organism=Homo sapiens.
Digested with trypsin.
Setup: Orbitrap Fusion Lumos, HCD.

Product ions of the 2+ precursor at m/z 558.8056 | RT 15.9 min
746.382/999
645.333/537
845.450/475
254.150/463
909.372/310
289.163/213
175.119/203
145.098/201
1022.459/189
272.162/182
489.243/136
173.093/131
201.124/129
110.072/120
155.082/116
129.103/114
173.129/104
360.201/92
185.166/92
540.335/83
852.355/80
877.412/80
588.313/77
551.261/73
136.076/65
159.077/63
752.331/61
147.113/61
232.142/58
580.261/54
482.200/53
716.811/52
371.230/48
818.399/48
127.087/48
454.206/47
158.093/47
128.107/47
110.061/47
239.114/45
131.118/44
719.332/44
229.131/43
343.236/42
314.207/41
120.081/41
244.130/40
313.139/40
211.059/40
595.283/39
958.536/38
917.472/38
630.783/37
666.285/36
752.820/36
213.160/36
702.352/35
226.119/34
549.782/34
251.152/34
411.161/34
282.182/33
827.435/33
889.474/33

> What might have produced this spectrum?
#1 ASIVTGVEQGR (prob. 99%)

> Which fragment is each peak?
mz,ion
158.093,y1-NH3
159.077,b2
173.129,internal SI-CO
175.119,y1
185.166,internal IV-CO
201.124,internal SI
213.160,internal IV
232.142,y2
254.150,b3-H2O
272.162,b3
314.207,internal IVT
343.236,a4
360.201,y3
371.230,b4
489.243,y4
588.313,y5
645.333,y6
746.382,y7
827.435,y8-H2O
845.450,y8
958.536,y9